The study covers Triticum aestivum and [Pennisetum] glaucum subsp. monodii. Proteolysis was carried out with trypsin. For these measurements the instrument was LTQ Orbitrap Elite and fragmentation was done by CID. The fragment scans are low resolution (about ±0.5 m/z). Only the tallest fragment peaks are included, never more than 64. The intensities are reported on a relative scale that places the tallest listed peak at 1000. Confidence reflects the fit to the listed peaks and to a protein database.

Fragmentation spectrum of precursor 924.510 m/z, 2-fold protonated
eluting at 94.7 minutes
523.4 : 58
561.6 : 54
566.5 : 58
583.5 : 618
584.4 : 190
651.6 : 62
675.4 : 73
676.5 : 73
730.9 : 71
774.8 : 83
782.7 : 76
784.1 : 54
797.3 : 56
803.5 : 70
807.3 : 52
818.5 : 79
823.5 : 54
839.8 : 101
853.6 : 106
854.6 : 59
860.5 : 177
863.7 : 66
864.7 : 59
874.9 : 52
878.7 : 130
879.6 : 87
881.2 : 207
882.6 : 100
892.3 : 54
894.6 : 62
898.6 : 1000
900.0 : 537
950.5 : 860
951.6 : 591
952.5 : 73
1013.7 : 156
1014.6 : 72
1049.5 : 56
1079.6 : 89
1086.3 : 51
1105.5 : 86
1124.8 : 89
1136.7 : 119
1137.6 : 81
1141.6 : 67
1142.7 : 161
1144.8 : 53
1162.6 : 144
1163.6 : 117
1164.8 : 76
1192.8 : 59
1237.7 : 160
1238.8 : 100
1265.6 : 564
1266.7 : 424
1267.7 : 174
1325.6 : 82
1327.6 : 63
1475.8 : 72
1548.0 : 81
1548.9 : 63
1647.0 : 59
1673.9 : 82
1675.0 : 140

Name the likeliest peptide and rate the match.
1. (+42.01)-AGIGPIRQDWEPIVVR | 0.99

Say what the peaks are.
523.4  a6
566.5  y5-NH3
583.5  y5
584.4  y5 isotope
818.5  b8-NH3
839.8  y14^2+
898.6  y7
950.5  b9
951.6  b9 isotope
1013.7  y8
1014.6  y8 isotope
1136.7  b10
1137.6  b10 isotope
1141.6  y9
1237.7  a11
1265.6  b11
1266.7  b11 isotope
1475.8  b13
1548.0  y13-NH3
1548.9  y13-NH3 isotope
1673.9  b15

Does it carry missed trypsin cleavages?
Yes, 1; the enzyme did not cut after R7.

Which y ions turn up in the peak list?
y5, y7, y8, y9 and y14.

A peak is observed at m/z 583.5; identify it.
m/z 583.5 is identified as y5, representing the last 5 residues (PIVVR), charge 1+.

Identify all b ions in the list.
b9, b10, b11, b13 and b15.